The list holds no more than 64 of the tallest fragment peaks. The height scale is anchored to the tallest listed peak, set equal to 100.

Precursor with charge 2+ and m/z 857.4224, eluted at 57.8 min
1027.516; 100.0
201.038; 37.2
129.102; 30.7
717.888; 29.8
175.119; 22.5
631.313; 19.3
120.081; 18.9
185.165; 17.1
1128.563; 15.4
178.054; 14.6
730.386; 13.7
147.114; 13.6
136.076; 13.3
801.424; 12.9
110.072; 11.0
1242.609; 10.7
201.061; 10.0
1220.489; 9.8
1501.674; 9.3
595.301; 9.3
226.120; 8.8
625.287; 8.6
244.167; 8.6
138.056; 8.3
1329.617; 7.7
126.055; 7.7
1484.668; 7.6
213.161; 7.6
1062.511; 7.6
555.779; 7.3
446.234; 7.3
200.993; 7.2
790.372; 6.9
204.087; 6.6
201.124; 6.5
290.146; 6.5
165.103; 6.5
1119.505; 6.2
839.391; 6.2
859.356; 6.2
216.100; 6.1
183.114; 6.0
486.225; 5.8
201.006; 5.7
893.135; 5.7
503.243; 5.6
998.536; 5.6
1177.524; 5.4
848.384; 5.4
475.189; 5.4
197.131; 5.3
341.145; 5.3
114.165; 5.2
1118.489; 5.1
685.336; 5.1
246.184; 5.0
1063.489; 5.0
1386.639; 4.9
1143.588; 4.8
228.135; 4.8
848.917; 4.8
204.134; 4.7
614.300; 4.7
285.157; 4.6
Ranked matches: {"VLDGSNTPEAVNAGVDR": 0.99}
Mods: none | Chemical formula: C70H116N22O28 | Explained intensity: 43% | Backbone bonds with an ion: 12 of 16 | Protein match: Large proline-rich protein BAG6 (GEV33_004862, A0A8J6LFB1) | Position in protein: 410-426
Labelled peaks: {"175.119": "y1", "185.165": "a2", "213.161": "b2", "216.100": "internal NT", "228.135": "internal AGV", "285.157": "internal AVN", "290.146": "y2", "446.234": "y4", "555.779": "y11-H2O^2+", "614.300": "y6-NH3", "631.313": "y6", "730.386": "y7", "801.424": "y8", "848.917": "prec-NH3^2+", "1027.516": "y10", "1128.563": "y11", "1242.609": "y12", "1329.617": "y13", "1386.639": "y14", "1484.668": "y15-NH3", "1501.674": "y15"}

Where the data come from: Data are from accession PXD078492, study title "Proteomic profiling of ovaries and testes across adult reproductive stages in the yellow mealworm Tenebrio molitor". The material is from Tenebrio molitor. Peptides were generated by digestion with trypsin. The measurements used Q Exactive HF as the mass spectrometer and HCD for fragmentation.